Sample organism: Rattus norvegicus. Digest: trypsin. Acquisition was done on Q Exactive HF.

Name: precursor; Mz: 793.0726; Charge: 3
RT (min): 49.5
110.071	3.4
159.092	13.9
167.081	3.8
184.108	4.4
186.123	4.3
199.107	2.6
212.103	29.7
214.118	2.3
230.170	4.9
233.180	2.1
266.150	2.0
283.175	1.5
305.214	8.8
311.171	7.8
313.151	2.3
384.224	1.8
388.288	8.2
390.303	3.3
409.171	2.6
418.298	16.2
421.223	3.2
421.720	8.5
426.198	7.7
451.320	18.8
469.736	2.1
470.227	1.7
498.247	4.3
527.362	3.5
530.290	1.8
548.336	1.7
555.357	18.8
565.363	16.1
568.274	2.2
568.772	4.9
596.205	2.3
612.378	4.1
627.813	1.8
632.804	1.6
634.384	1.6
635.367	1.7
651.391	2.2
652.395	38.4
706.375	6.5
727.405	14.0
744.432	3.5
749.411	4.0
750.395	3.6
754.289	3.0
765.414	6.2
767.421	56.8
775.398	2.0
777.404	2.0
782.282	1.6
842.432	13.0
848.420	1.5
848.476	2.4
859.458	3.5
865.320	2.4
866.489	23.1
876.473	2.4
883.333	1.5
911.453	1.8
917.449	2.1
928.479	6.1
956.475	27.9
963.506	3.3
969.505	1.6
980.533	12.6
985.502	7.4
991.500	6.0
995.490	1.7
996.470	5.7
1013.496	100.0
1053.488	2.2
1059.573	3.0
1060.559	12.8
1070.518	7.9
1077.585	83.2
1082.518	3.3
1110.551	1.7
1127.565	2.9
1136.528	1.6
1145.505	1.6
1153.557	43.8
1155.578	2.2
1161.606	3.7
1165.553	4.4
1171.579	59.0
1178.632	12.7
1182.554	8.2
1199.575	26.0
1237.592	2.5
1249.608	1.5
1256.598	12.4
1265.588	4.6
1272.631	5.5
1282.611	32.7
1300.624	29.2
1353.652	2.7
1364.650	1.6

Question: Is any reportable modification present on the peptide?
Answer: Yes, the following: a TMTpro tag on the N-terminus and a TMTpro tag on K16.

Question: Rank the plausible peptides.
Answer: [TMTpro]-LHGDDNGWTPNVDSNK[TMTpro] [99%]

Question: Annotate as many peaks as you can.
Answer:
y1	451.320
y2	565.363
y3	652.395
y4	767.421
y5	866.489
y6	980.533
y7	1077.585
y8	1178.632
b1	418.298
b2	555.357
b3	612.378
b4	727.405
b5	842.432
b5^2+	421.720
b6	956.475
b7	1013.496
b8	1199.575
b9	1300.624
y2-NH3	548.336
y3-H2O	634.384
y3-NH3	635.367
y4-H2O	749.411
y4-NH3	750.395
y5-H2O	848.476
y6-NH3	963.506
y7-H2O	1059.573
y7-NH3	1060.559
y7-H2O^2+	530.290
y8-NH3	1161.606
b6-H2O^2+	469.736
b6-NH3^2+	470.227
b7-H2O	995.490
b7-NH3	996.470
b7-H2O^2+	498.247
b8-NH3	1182.554
b9-H2O	1282.611
a1	390.303
a2	527.362
a6	928.479
a7	985.502
a8	1171.579
a9	1272.631
int(PN-CO)	184.108
int(NV-CO)	186.123
int(TP)	199.107
int(PN)	212.103
int(NV)	214.118
int(PNV)	311.171
int(TPN)	313.151
int(PNVD)	426.198
Imm-H	110.071
Imm-W	159.092
cleaved tag	305.214

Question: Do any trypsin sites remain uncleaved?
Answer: There are none.